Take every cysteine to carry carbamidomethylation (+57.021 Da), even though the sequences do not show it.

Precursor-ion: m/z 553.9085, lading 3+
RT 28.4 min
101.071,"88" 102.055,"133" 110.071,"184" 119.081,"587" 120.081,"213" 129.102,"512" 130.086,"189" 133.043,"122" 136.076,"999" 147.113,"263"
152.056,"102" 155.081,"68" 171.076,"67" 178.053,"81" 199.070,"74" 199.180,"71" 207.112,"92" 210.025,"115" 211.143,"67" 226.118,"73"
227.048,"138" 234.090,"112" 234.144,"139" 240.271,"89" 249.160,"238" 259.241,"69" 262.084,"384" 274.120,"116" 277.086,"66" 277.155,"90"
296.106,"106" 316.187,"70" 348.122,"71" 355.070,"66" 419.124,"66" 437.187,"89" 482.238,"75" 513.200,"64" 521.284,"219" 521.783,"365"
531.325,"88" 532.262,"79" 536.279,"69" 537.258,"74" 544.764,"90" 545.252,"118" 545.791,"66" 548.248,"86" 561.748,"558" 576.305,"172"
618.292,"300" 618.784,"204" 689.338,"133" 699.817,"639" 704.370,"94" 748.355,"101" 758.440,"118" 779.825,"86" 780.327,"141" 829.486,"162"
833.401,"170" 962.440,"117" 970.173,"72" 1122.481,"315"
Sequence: TCYICEEQGRESK
Reliability: 0.99
Alternative assignments: none
Formula: C66H106N20O26S2 | Calculated mass: 1658.7029 Da | Mass error: +0.5 ppm | Bonds covered: 10 of 12
Assignments:
101.071,"88"(imm. Q) 102.055,"133"(imm. E) 110.071,"184"(?) 119.081,"587"(?) 120.081,"213"(?) 129.102,"512"(y1-H2O) 130.086,"189"(y1-NH3) 133.043,"122"(imm. C(cam)) 136.076,"999"(imm. Y) 147.113,"263"(y1)
152.056,"102"(?) 155.081,"68"(?) 171.076,"67"(?) 178.053,"81"(?) 199.070,"74"(?) 199.180,"71"(?) 207.112,"92"(?) 210.025,"115"(?) 211.143,"67"(?) 226.118,"73"(?)
227.048,"138"(?) 234.090,"112"(a2) 234.144,"139"(y2) 240.271,"89"(?) 249.160,"238"(internal YI-CO) 259.241,"69"(?) 262.084,"384"(b2) 274.120,"116"(internal IC) 277.086,"66"(?) 277.155,"90"(internal YI)
296.106,"106"(?) 316.187,"70"(?) 348.122,"71"(?) 355.070,"66"(?) 419.124,"66"(internal CEE) 437.187,"89"(internal CYI) 482.238,"75"(?) 513.200,"64"(?) 521.284,"219"(?) 521.783,"365"(?)
531.325,"88"(?) 532.262,"79"(?) 536.279,"69"(?) 537.258,"74"(?) 544.764,"90"(?) 545.252,"118"(?) 545.791,"66"(?) 548.248,"86"(?) 561.748,"558"(y9²⁺) 576.305,"172"(y5)
618.292,"300"(y10²⁺) 618.784,"204"(?) 689.338,"133"(?) 699.817,"639"(y11²⁺) 704.370,"94"(y6) 748.355,"101"(?) 758.440,"118"(?) 779.825,"86"(y12²⁺) 780.327,"141"(y12²⁺ isotope) 829.486,"162"(?)
833.401,"170"(y7) 962.440,"117"(y8) 970.173,"72"(?) 1122.481,"315"(y9)

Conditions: The sample was obtained from Homo sapiens. Sample conditions: material: brain; extract: sarkosyl-insoluble fraction; method: label-free LC-MS/MS, Q Exactive Plus. The enzyme used for digestion was trypsin. Method used for fragmentation: HCD.